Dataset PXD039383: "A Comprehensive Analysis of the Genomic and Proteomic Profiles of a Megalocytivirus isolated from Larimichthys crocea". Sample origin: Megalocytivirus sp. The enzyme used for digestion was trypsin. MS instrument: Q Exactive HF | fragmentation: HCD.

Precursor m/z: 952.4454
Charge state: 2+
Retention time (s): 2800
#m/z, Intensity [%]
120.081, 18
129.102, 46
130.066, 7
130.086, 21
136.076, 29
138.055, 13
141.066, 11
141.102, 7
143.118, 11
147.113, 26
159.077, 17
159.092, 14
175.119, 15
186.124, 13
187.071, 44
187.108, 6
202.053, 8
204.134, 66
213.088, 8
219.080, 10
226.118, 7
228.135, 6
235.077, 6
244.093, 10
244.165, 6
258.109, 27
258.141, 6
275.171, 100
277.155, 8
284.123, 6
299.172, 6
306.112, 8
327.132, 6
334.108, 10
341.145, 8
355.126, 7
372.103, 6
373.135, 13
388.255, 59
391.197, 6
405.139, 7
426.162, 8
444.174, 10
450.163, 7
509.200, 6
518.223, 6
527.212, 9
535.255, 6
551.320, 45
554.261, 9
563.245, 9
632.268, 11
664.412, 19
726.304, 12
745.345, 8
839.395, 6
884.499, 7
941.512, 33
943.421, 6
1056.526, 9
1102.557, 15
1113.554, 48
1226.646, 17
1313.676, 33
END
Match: GEADAM[+15.9949]SLD[+57.0215]GGYLYIAGK - likely
What each peak is:
ion	m/z
y3	275.171
y2	204.134
y4	388.255
y10	1113.554
y1-H2O	129.102
y5	551.320
b2	187.071
y12	1313.676
y9	941.512
imm. Y	136.076
b3	258.109
y1	147.113
y1-NH3	130.086
a2	159.077
y11	1226.646
b4	373.135
y2-H2O	186.124
internal AM[+15.9949]	219.080
b5	444.174
internal DAM[+15.9949]	334.108
b6-CH4SO	527.212
b5-H2O	426.162
internal YL	277.155
internal AM[+15.9949]S	306.112
internal D[+57.0215]GGY	450.163
b4-H2O	355.126
y2-NH3	187.108
internal GGYL	391.197
internal M[+15.9949]S	235.077